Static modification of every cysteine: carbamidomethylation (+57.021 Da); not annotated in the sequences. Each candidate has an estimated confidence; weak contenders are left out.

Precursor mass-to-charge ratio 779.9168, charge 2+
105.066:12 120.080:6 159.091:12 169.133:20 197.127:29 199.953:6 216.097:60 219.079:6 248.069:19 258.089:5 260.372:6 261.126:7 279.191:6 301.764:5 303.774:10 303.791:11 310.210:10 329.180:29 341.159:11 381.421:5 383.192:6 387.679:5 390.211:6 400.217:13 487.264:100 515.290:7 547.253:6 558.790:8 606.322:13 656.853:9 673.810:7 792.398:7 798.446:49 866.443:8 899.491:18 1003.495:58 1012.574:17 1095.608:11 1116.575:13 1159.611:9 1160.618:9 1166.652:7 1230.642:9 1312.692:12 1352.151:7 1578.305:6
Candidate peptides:
1. TNLAM[Oxidation]LTPTIPGWK (prob. 99%)
Modifications: oxidation on M5 | Calculated monoisotopic mass: 1557.8225 Da | Precursor mass error: -2.2 ppm | Intensity explained: 55% | Backbone bonds with an ion: 8 of 13 | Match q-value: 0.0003 | From protein: phosphoenolpyruvate carboxykinase (GTP) (LOC116303070, A0A6P8IMW7) | Position in protein: 314-327 | Precursor neutral mass: 1557.819 Da
Fragment assignments: 390.211 [y3+ +GWK]; 487.264 [y4+ +P]; 798.446 [y7+ +PTI]; 899.491 [y8+ +T]; 1012.574 [y9+ +L]; 1159.611 [y10+ +M[Oxidation]]; 1230.642 [y11+ +A]; 216.097 [b2+ +TN]; 329.180 [b3+ +L]; 400.217 [b4+ +A]; 547.253 [b5+ +M[Oxidation]]; 1095.608 [y10-CH4SO+]; 1166.652 [y11-CH4SO+]; 383.192 [b4-NH3+]; 219.079 [internal-AM[Oxidation]]; 261.126 [internal-M[Oxidation]L]; 341.159 [internal-PGW]; 159.091 [imm(W)]; 1160.618 [y10+ isotope]
Probably co-isolated: SCPVLPNWPFNTK [z=2] - 248.069 [b2+]; 606.322 [y5+]; 792.398 [y6+]; 1003.495 [y8+]; 1116.575 [y9+]; 1312.692 [y11+]

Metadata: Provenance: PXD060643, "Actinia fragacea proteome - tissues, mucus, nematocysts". Sample from Actinia fragacea. Proteins were digested with trypsin. Fragmentation: HCD; instrument: Q Exactive HF.